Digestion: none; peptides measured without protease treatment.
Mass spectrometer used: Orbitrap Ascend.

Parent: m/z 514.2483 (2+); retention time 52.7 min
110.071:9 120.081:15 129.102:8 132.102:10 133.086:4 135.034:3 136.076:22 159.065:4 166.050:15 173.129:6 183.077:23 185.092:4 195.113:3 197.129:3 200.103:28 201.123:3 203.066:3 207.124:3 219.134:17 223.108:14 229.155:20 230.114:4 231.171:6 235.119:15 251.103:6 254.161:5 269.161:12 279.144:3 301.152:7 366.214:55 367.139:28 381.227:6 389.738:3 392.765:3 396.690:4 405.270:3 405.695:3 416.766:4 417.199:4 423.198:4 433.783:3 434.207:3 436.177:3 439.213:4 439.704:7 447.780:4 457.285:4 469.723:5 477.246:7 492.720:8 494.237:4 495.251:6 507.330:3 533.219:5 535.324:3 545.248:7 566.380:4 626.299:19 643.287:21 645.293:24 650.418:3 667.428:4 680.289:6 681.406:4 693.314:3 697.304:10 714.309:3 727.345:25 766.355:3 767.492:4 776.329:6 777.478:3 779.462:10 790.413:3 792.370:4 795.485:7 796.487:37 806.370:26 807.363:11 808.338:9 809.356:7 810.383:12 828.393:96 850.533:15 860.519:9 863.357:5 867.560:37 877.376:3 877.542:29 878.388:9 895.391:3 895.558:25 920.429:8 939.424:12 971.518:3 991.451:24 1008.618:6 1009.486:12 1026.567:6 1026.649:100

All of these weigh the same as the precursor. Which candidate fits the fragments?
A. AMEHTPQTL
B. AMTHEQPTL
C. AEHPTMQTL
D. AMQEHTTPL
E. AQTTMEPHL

E, i.e. AQTTMEPHL. b and y ions matched in the spectrum: 1 for A, 1 for B, 1 for C, 2 for D and 8 for E.

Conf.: confident
Explained peaks: 828.393 = y7; 366.214 = y3; 200.103 = b2; 727.345 = y6; 183.077 = b2-NH3; 626.299 = y5; 939.424 = y8-NH3; 810.383 = y7-H2O; 269.161 = y2; 132.102 = y1; 878.388 = b8-H2O; 110.071 = Imm-H; 477.246 = y4-H2O; 301.152 = b3; 469.723 = y8-H2O 2+; 405.695 = y7-H2O 2+